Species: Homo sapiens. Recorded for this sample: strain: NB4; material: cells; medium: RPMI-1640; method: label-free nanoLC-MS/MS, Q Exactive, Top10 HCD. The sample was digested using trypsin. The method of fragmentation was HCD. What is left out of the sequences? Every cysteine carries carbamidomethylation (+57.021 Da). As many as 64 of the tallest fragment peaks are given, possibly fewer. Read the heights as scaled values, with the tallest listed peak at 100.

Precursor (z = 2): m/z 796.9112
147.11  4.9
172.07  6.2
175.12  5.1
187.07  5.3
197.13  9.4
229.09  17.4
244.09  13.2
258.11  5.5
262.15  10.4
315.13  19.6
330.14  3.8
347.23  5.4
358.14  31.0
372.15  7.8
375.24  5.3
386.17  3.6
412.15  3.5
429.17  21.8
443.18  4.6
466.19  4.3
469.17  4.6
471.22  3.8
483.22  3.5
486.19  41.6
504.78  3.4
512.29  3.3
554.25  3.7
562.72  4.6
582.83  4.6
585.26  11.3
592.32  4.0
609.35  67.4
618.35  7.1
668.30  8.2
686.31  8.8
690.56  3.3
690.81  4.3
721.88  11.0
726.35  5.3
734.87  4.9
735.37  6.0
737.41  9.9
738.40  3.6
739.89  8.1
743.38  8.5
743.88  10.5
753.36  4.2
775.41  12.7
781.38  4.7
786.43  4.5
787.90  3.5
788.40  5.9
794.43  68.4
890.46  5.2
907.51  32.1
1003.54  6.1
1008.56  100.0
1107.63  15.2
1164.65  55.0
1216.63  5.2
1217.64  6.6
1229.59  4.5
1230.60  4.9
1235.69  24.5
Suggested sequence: [Carbamyl]-AGGEAGVTLGQPHLSR
Assignment confidence: 99%
Formula: C66H109N23O23
Monoisotopic mass: 1591.8067 Da
Precursor error: +0.7 ppm
Explained intensity: 78%
Bonds covered: 15 of 15
Neutral mass: 1591.808 Da
Peaks accounted for: b2 172.07, y1 175.12, GE internal 187.07, b3 229.09, GGE internal 244.09, GEA internal 258.11, y2 262.15, GGEA internal 315.13, a4 330.14, b4 358.14, y3 375.24, b5 429.17, b6 486.19, y9++ 504.78, y4 512.29, y11++ 582.83, b7 585.26, y5-NH3 592.32, y5 609.35, y12++ 618.35, b8-H2O 668.30, b8 686.31, y6 737.41, y15++ 739.89, b9-H2O 781.38, prec-H2O++ 787.90, prec-NH3++ 788.40, y7 794.43, y8 907.51, y9 1008.56, y10 1107.63, y11 1164.65, y12 1235.69